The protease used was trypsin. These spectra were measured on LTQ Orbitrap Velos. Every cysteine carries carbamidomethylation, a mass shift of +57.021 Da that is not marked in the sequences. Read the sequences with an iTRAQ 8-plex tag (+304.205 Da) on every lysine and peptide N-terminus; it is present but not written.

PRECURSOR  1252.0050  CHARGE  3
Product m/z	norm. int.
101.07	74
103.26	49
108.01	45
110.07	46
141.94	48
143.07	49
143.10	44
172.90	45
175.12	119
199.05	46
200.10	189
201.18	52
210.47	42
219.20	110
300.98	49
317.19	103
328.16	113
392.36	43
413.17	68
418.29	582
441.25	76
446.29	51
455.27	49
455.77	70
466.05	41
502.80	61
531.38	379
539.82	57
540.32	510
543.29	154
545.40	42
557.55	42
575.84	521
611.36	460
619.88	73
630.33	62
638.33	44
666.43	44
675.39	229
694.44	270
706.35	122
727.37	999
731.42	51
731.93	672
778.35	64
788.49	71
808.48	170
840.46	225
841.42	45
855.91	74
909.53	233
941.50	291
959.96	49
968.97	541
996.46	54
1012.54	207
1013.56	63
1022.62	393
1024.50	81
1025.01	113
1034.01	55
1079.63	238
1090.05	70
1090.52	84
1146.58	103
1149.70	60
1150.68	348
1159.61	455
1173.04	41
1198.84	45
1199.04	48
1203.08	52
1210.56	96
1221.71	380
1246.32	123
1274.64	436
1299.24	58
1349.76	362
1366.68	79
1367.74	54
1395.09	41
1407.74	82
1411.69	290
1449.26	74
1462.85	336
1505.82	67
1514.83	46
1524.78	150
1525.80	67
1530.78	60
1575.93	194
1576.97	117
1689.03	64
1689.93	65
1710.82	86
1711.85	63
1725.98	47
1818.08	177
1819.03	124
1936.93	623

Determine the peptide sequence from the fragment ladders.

The precursor at m/z 1252.0050, charge 3+, has a neutral mass of 3752.993 Da.

y-ion series, C-terminus onward, starting at 19.018 (water plus a proton):
y1 175.12: +156.10 = R
y3 317.19: +142.07 = tentatively A + A
y5 543.29: +226.10 = a gap that may be E + P (this step gives no order)
y6 630.33: +87.04 = S
y7 727.37: +97.04 = P
y8 840.46: +113.09 = L/I
y9 941.50: +101.04 = T
y10 1012.54: +71.04 = A
y11 1159.61: +147.07 = F
y12 1274.64: +115.03 = D
y13 1411.69: +137.05 = H
y14 1524.78: +113.09 = L/I
y ion 1936.93: +412.15 = a stretch of undetermined residues
Gap between the last y ion and the whole peptide (MH+): 1817.07 = a stretch of undetermined residues

Beginning at a proton (1.007), read the b ions from the N-terminus:
b1 418.29: +417.28 = L/I with the terminal +304.21
b2 531.38: +113.09 = L/I
b3 694.44: +163.06 = Y
b4 808.48: +114.04 = N
b5 909.53: +101.05 = T
b6 1022.62: +113.09 = L/I
b7 1079.63: +57.01 = G
b8 1150.68: +71.05 = A
b9 1221.71: +71.03 = A
b10 1349.76: +128.05 = Q
b11 1462.85: +113.09 = L/I
b12 1575.93: +113.08 = L/I
b13 1689.03: +113.10 = L/I
b14 1818.08: +129.05 = E

Result: LLYNTLGAAQLLLE[412.15 Da]LHDFATLPS[226.10 Da][142.07 Da]R, incomplete where a mass is shown. Each L may be isoleucine.

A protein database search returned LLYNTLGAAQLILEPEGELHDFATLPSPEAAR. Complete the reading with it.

412.15: PEGE, 412.159 by calculation
226.10: PE, 226.095 by calculation
142.07: AA, 142.074 by calculation
Whole peptide: calculated 3752.993 Da, measured 3752.993.

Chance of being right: 0.99
Fragment matches:
* 101.07 = Q immonium
* 110.07 = H immonium
* 175.12 = y1
* 200.10 = internal AQ
* 317.19 = y3
* 328.16 = internal GAAQ
* 413.17 = internal EPEG
* 418.29 = b1
* 531.38 = b2
* 543.29 = y5
* 630.33 = y6
* 694.44 = b3
* 706.35 = y13 2+
* 727.37 = y7
* 808.48 = b4
* 840.46 = y8
* 855.91 = y16 2+
* 909.53 = b5
* 941.50 = y9
* 959.96 = y18-H2O 2+
* 968.97 = y18 2+
* 1012.54 = y10
* 1022.62 = b6
* 1024.50 = y19-H2O 2+
* 1025.01 = y19-H2O 2+ isotope
* 1079.63 = b7
* 1090.05 = y20 2+
* 1146.58 = y21 2+
* 1150.68 = b8
* 1159.61 = y11
* 1221.71 = b9
* 1246.32 = precursor-NH3 3+
* 1274.64 = y12
* 1349.76 = b10
* 1366.68 = y26 2+
* 1411.69 = y13
* 1449.26 = b24-NH3 2+
* 1462.85 = b11
* 1505.82 = b25-NH3 2+
* 1524.78 = y14
* 1530.78 = y29 2+
* 1575.93 = b12
* 1689.03 = b13
* 1710.82 = y16
* 1818.08 = b14
* 1936.93 = y18